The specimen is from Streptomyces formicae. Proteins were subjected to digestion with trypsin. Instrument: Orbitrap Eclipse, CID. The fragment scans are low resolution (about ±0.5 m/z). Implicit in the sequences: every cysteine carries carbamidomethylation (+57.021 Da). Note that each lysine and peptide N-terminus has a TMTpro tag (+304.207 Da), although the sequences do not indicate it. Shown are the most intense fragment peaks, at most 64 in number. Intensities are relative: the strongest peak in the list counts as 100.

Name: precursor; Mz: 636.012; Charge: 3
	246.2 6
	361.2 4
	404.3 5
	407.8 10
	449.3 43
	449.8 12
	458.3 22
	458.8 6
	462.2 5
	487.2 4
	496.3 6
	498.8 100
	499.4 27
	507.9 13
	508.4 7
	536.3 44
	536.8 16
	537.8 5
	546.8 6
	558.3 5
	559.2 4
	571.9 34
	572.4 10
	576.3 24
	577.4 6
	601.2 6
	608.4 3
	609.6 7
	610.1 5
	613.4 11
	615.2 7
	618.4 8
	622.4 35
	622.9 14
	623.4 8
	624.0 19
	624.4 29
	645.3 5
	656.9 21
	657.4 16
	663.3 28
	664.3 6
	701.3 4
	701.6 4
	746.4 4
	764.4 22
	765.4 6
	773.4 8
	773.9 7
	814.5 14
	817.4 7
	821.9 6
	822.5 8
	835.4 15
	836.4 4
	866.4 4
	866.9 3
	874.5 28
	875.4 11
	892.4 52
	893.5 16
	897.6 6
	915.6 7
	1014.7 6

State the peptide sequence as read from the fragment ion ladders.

The 3+ precursor at m/z 636.012 corresponds to a neutral mass of 1905.014 Da.

Here is the y series, read from the C-terminus and starting from water plus a proton (19.018):
y2 246.2: +227.2 = a gap that could be A + R, or L/I + N, or Q + V
y3 361.2: +115.0 = D
y4 462.2: +101.0 = T
y5 576.3: +114.1 = N
y6 663.3: +87.0 = S
y7 764.4: +101.1 = T
y8 835.4: +71.0 = A
y9 892.4: +57.0 = G
Subtract the last y ion from the whole peptide (MH+): 1013.6 = an open gap

b series | from N-terminus | start H+ (1.007):
b1 404.3: +403.3 = V with the terminal +304.21
b? 814.5: +410.2 = an open gap
b? 915.6: +101.1 = T
b? 1014.7: +99.1 = V

From these steps alone: V[410.2 Da]TVGATSNTD[227.2 Da].

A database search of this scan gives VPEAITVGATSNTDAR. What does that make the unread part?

PEAI weighs 410.217, for the gap of 410.2.
AR weighs 227.138, for the gap of 227.2.
The peptide's calculated mass is 1905.013 Da.

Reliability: very high, 99%
Peaks accounted for: y2 = 246.2 | y3 = 361.2 | b1 = 404.3 | b5++ = 407.8 | b6++ = 458.3 | y4 = 462.2 | y10++ = 496.3 | b7++ = 507.9 | b8++ = 536.3 | y11++ = 546.8 | y5-H2O = 558.3 | b9++ = 571.9 | y5 = 576.3 | y5 iso1 = 577.4 | b10-H2O++ or b3-NH3 = 613.4 | b10++ = 622.4 | y6-H2O = 645.3 | b11-H2O++ = 656.9 | y6 = 663.3 | y6 iso1 = 664.3 | y7-H2O = 746.4 | y7 = 764.4 | y7 iso1 = 765.4 | b13++ = 773.4 | b5 = 814.5 | y8-H2O = 817.4 | b14-H2O++ = 821.9 | y8 = 835.4 | y8 iso1 = 836.4 | y9 = 892.4 | y9 iso1 = 893.5 | b6-H2O = 897.6 | b6 = 915.6 | b7 = 1014.7